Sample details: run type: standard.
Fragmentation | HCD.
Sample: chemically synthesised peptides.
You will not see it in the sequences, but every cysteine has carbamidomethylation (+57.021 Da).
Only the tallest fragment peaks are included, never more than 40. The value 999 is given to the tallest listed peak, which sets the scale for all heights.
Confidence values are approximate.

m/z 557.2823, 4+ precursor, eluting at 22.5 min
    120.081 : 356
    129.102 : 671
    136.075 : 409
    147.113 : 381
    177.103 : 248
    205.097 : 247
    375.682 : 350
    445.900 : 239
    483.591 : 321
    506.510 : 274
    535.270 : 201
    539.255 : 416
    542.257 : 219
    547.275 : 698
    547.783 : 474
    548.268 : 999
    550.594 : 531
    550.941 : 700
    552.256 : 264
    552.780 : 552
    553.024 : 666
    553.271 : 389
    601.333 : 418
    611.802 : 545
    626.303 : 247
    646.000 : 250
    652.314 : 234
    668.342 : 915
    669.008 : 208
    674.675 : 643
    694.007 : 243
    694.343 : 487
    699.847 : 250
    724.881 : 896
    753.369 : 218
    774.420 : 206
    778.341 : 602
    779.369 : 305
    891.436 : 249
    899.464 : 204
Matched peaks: 147.113 = y1 +K | 547.275 = y9(2+) | 611.802 = y10(2+) +E | 668.342 = y11(2+) +I | 445.900 = y11(3+) | 724.881 = y12(2+) +L | 483.591 = y12(3+) | 774.420 = y13(2+) +V | 899.464 = y15(2+) +SY | 674.675 = y17(3+) +SH | 205.097 = b2 +GF | 778.341 = b7 | 891.436 = b8 +L | 699.847 = b12(2+) | 694.007 = b18(3+) | 129.102 = y1-H2O | 553.271 = y5-H2O | 177.103 = a2 | 552.780 = precursor-H2O(4+) | 553.024 = precursor-NH3(4+) | 120.081 = F immonium | 136.075 = Y immonium | 694.343 = b18(3+) M+1
Putative peptide: GFSHSYVLIEHQRTHTGEK, probability 99%
PTMs: none | Chemical formula: C98H148N30O30 | Monoisotopic mass: 2225.0978 Da | Explained intensity: 62% | Bond coverage: 9 of 18 | Observed mass: 2225.100 Da